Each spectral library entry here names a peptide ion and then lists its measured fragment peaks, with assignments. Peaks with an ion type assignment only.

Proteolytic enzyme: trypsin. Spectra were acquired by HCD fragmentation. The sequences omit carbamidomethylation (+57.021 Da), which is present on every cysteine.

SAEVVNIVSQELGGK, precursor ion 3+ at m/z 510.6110
129.102	733	y(1)-18
130.087	198	y(1)-17
131.082	999	y(3)(2+)
147.113	334	y(1)
159.076	785	b(2)
187.108	136	y(2)-17
204.134	304	y(2)
228.134	199	int(LGG)
261.155	974	y(3)
288.119	871	b(3)
300.155	134	int(AEV)
327.202	255	int(VNI)
345.139	425	int(SQE)
359.192	213	a(4)
374.239	551	y(4)
387.187	579	b(4)
486.258	218	b(5)
503.284	286	y(5)
614.312	180	y(6)-17
718.373	863	y(7)
817.444	246	y(8)
Confidence in the match: 99%

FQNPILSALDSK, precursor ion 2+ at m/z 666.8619
101.071	82	Q immonium
120.081	999	F immonium
129.102	233	y(1)-18
130.086	64	y(1)-17
147.112	101	y(1)
234.144	122	y(2)
259.108	87	b(2)-17
276.134	135	b(2)
324.226	23	int(PIL)
325.186	51	int(NPI)
349.171	48	y(3)
373.153	24	b(3)-17
462.256	31	y(4)
533.295	42	y(5)
620.325	57	y(6)
733.412	51	y(7)
943.547	54	y(9)
Confidence in the match: 99%

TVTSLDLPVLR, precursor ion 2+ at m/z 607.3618
86.097	999	L/I immonium
112.087	52	R-17 immonium
158.092	80	y(1)-17
173.128	323	a(2)
175.119	269	y(1)
201.123	116	b(2)
284.161	37	b(3)-18
467.299	27	y(4)-17
484.324	65	y(4)
597.408	120	y(5)
712.434	45	y(6)
912.552	28	y(8)
1013.599	60	y(9)
Confidence in the match: 99%

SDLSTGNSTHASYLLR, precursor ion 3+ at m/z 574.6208
136.076	999	Y immonium
158.092	233	y(1)-17
175.071	460	a(2)
175.119	991	y(1)
203.067	509	b(2)
271.177	122	y(2)-17
288.202	160	y(2)
430.243	298	y(7)(2+)
609.816	128	y(11)(2+)
651.384	473	y(5)
722.419	780	y(6)
859.481	500	y(7)
960.529	204	y(8)
1047.562	123	y(9)
Confidence in the match: 99%